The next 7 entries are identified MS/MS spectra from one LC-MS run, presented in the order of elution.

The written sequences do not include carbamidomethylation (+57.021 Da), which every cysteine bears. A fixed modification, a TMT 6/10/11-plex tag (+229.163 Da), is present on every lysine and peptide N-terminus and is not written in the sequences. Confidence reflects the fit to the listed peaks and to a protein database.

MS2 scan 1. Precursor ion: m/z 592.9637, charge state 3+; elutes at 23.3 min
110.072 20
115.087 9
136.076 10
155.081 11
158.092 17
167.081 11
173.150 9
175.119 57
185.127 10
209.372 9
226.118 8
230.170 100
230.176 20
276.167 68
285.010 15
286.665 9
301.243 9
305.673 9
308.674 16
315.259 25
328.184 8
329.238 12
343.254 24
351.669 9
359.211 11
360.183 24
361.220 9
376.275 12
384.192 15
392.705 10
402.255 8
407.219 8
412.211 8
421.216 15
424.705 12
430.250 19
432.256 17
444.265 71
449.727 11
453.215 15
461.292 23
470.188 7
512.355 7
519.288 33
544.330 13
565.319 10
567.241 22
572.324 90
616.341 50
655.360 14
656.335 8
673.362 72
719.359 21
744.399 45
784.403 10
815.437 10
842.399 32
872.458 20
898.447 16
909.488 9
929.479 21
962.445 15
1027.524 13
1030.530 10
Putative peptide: VDQM[+15.9949]EGGAAGPSASVR (confidence 99%)
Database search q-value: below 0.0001
Labelled peaks:
| m/z | ion |
|---|---|
| 175.119 | y(1)+ |
| 361.220 | y(3)+ |
| 432.256 | y(4)+ |
| 519.288 | y(5)+ |
| 616.341 | y(6)+ |
| 308.674 | y(6)++ |
| 673.362 | y(7)+ |
| 744.399 | y(8)+ |
| 815.437 | y(9)+ |
| 872.458 | y(10)+ |
| 929.479 | y(11)+ |
| 329.238 | b(1)+ |
| 444.265 | b(2)+ |
| 572.324 | b(3)+ |
| 719.359 | b(4)+ |
| 962.445 | b(7)+ |
| 158.092 | y(1)-NH3+ |
| 656.335 | y(7)-NH3+ |
| 655.360 | b(4)-CH4SO+ |
| 784.403 | b(5)-CH4SO+ |
| 898.447 | b(7)-CH4SO+ |
| 301.243 | a(1)+ |
| 544.330 | a(3)+ |
| 155.081 | int(GP) |
| 226.118 | int(AGP) |
| 230.170 | whole tag |

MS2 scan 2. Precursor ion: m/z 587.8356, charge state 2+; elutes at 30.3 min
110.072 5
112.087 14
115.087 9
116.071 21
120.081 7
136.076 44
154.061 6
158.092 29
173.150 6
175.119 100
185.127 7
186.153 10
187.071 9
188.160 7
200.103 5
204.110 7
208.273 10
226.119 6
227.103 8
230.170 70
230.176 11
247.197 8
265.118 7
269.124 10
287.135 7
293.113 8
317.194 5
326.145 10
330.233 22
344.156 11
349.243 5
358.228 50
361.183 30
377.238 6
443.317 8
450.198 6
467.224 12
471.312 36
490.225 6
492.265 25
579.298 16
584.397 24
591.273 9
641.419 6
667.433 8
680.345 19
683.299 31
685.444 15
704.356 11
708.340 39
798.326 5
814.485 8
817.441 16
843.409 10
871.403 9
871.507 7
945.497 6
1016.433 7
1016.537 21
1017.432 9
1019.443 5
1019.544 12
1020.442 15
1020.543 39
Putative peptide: QILTEGER (confidence 99%)
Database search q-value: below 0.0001
Labelled peaks:
| m/z | ion |
|---|---|
| 175.119 | y(1)+ |
| 361.183 | y(3)+ |
| 490.225 | y(4)+ |
| 591.273 | y(5)+ |
| 704.356 | y(6)+ |
| 817.441 | y(7)+ |
| 358.228 | b(1)+ |
| 471.312 | b(2)+ |
| 584.397 | b(3)+ |
| 685.444 | b(4)+ |
| 814.485 | b(5)+ |
| 871.507 | b(6)+ |
| 158.092 | y(1)-NH3+ |
| 287.135 | y(2)-NH3+ |
| 344.156 | y(3)-NH3+ |
| 667.433 | b(4)-H2O+ |
| 330.233 | a(1)+ |
| 443.317 | a(2)+ |
| 112.087 | R-NH3 immonium |
| 230.170 | whole tag |

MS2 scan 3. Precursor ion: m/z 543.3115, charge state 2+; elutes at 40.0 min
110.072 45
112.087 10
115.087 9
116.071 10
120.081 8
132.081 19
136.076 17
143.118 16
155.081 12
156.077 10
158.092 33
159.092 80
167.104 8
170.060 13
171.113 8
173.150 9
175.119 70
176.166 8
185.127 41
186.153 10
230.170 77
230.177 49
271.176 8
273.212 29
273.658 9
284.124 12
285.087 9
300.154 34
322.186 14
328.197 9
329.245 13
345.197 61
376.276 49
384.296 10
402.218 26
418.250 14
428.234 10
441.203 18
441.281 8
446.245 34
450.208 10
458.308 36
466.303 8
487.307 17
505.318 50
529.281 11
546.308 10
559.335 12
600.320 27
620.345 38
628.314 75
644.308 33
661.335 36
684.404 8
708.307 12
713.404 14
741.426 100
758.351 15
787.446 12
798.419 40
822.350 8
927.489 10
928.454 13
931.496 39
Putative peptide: DGPEIGLR (confidence 99%)
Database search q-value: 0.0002
Labelled peaks:
| m/z | ion |
|---|---|
| 175.119 | y(1)+ |
| 458.308 | y(4)+ |
| 684.404 | y(6)+ |
| 741.426 | y(7)+ |
| 345.197 | b(1)+ |
| 402.218 | b(2)+ |
| 628.314 | b(4)+ |
| 798.419 | b(6)+ |
| 158.092 | y(1)-NH3+ |
| 271.176 | y(2)-NH3+ |
| 328.197 | y(3)-NH3+ |
| 441.281 | y(4)-NH3+ |
| 600.320 | a(4)+ |
| 284.124 | int(GPE) |
| 300.154 | int(EIG) |
| 112.087 | R-NH3 immonium |
| 230.170 | whole tag |

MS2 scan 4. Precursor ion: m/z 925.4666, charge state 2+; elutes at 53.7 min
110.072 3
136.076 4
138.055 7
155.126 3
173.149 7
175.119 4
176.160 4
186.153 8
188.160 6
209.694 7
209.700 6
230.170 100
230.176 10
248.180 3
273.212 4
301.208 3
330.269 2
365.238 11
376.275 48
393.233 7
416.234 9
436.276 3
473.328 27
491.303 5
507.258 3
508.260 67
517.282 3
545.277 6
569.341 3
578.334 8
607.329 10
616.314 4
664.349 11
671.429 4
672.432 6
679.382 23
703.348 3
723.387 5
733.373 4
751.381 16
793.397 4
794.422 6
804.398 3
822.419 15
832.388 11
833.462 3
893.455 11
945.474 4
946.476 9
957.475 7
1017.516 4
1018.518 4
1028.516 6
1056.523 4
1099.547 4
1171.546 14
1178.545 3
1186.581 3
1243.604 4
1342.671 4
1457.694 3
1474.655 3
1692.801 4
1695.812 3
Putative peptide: YDVGSAAYDTSDK (confidence 99%)
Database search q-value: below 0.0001
Labelled peaks:
| m/z | ion |
|---|---|
| 376.275 | y(1)+ |
| 491.303 | y(2)+ |
| 578.334 | y(3)+ |
| 679.382 | y(4)+ |
| 957.475 | y(6)+ |
| 1028.516 | y(7)+ |
| 1099.547 | y(8)+ |
| 1186.581 | y(9)+ |
| 1243.604 | y(10)+ |
| 1342.671 | y(11)+ |
| 1457.694 | y(12)+ |
| 393.233 | b(1)+ |
| 508.260 | b(2)+ |
| 607.329 | b(3)+ |
| 664.349 | b(4)+ |
| 751.381 | b(5)+ |
| 822.419 | b(6)+ |
| 893.455 | b(7)+ |
| 1056.523 | b(8)+ |
| 1171.546 | b(9)+ |
| 1474.655 | b(12)+ |
| 733.373 | b(5)-H2O+ |
| 365.238 | a(1)+ |
| 723.387 | a(5)+ |
| 794.422 | a(6)+ |
| 136.076 | Y immonium |
| 230.170 | whole tag |
Probable co-eluting peptide: ADEASELACPTPK [z=2] - b(2)+ 416.234, y(2)+ 473.328, b(3)+ 545.277, b(4)+ 616.314, y(4)+ 671.429, b(5)+ 703.348, b(6)+ 832.388, b(7)+ 945.474

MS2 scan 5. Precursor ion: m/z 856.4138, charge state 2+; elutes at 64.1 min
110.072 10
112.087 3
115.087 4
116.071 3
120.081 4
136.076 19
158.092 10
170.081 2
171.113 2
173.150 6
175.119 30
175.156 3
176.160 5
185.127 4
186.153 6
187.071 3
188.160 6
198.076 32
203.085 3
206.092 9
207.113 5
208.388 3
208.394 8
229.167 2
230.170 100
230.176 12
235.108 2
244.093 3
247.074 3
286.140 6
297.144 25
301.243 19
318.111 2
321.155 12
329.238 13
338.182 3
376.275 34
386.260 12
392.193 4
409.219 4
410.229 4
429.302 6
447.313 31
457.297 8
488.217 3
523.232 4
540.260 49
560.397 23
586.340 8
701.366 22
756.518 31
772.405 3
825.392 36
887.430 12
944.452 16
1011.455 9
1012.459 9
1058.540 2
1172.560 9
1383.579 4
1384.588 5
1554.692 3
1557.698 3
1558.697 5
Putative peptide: VGAEDADGIDMAYR (confidence 99%)
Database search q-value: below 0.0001
Labelled peaks:
| m/z | ion |
|---|---|
| 175.119 | y(1)+ |
| 338.182 | y(2)+ |
| 409.219 | y(3)+ |
| 540.260 | y(4)+ |
| 825.392 | y(7)+ |
| 1011.455 | y(9)+ |
| 1383.579 | y(13)+ |
| 329.238 | b(1)+ |
| 386.260 | b(2)+ |
| 457.297 | b(3)+ |
| 586.340 | b(4)+ |
| 701.366 | b(5)+ |
| 772.405 | b(6)+ |
| 887.430 | b(7)+ |
| 944.452 | b(8)+ |
| 1172.560 | b(10)+ |
| 158.092 | y(1)-NH3+ |
| 321.155 | y(2)-NH3+ |
| 392.193 | y(3)-NH3+ |
| 523.232 | y(4)-NH3+ |
| 301.243 | a(1)+ |
| 429.302 | a(3)+ |
| 171.113 | int(GI) |
| 187.071 | int(DA) |
| 203.085 | int(MA) |
| 207.113 | int(AY-CO) |
| 235.108 | int(AY) |
| 244.093 | int(ADG) |
| 247.074 | int(DM) |
| 286.140 | int(DGI) |
| 318.111 | int(DMA) |
| 112.087 | R-NH3 immonium |
| 136.076 | Y immonium |
| 230.170 | whole tag |
| 1012.459 | y(9)+ isotope |
| 1384.588 | y(13)+ isotope |

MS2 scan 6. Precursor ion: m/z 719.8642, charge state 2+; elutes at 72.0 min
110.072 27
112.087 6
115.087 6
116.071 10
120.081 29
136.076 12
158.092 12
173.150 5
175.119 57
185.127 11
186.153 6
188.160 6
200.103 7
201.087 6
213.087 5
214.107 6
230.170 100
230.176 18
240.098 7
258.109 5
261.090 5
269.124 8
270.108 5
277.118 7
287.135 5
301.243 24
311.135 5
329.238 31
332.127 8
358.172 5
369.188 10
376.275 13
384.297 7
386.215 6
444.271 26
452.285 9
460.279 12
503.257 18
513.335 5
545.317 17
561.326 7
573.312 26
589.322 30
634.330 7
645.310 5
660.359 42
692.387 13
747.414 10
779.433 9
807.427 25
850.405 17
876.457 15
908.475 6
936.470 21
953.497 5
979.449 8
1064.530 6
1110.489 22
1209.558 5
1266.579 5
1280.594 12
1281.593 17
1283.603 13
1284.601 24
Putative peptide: VMEAFEQAER (confidence 99%)
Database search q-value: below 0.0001
Labelled peaks:
| m/z | ion |
|---|---|
| 175.119 | y(1)+ |
| 503.257 | y(4)+ |
| 850.405 | y(7)+ |
| 979.449 | y(8)+ |
| 1110.489 | y(9)+ |
| 329.238 | b(1)+ |
| 460.279 | b(2)+ |
| 589.322 | b(3)+ |
| 660.359 | b(4)+ |
| 807.427 | b(5)+ |
| 936.470 | b(6)+ |
| 1064.530 | b(7)+ |
| 158.092 | y(1)-NH3+ |
| 287.135 | y(2)-NH3+ |
| 358.172 | y(3)-NH3+ |
| 301.243 | a(1)+ |
| 561.326 | a(3)+ |
| 779.433 | a(5)+ |
| 908.475 | a(6)+ |
| 200.103 | int(QA) |
| 201.087 | int(EA) |
| 240.098 | int(EQ-H2O) |
| 258.109 | int(EQ) |
| 261.090 | int(ME) |
| 277.118 | int(FE) |
| 332.127 | int(MEA) |
| 112.087 | R-NH3 immonium |
| 120.081 | F immonium |
| 230.170 | whole tag |

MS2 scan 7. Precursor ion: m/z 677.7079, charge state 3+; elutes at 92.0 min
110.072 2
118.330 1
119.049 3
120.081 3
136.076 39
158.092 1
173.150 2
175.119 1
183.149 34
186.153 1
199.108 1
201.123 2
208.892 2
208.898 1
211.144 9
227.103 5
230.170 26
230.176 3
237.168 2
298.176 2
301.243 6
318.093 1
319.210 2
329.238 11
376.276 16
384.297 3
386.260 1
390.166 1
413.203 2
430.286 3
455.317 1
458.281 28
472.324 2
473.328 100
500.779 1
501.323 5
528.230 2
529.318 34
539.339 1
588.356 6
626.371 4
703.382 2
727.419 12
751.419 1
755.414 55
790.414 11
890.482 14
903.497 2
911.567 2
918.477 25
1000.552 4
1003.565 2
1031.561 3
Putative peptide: VEAPEYIPISDDPK (confidence 99%)
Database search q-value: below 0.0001
Labelled peaks:
| m/z | ion |
|---|---|
| 376.276 | y(1)+ |
| 473.328 | y(2)+ |
| 237.168 | y(2)++ |
| 588.356 | y(3)+ |
| 703.382 | y(4)+ |
| 790.414 | y(5)+ |
| 903.497 | y(6)+ |
| 1000.552 | y(7)+ |
| 500.779 | y(7)++ |
| 329.238 | b(1)+ |
| 458.281 | b(2)+ |
| 529.318 | b(3)+ |
| 626.371 | b(4)+ |
| 755.414 | b(5)+ |
| 918.477 | b(6)+ |
| 1031.561 | b(7)+ |
| 455.317 | y(2)-H2O+ |
| 301.243 | a(1)+ |
| 430.286 | a(2)+ |
| 501.323 | a(3)+ |
| 727.419 | a(5)+ |
| 890.482 | a(6)+ |
| 1003.565 | a(7)+ |
| 183.149 | int(IP-CO) |
| 199.108 | int(PE-CO) |
| 201.123 | int(IS) |
| 211.144 | int(IP) |
| 227.103 | int(PE) |
| 298.176 | int(PIS) |
| 318.093 | int(SDD) |
| 390.166 | int(PEY) |
| 413.203 | int(PISD) |
| 528.230 | int(PISDD) |
| 136.076 | Y immonium |
| 230.170 | whole tag |

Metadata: The sample analysed here came from Homo sapiens. Recorded for this sample: run type: fraction series; material: cells; fraction: 2. The digest was prepared with trypsin. Fragmentation was carried out by HCD, with Q Exactive HF as the instrument.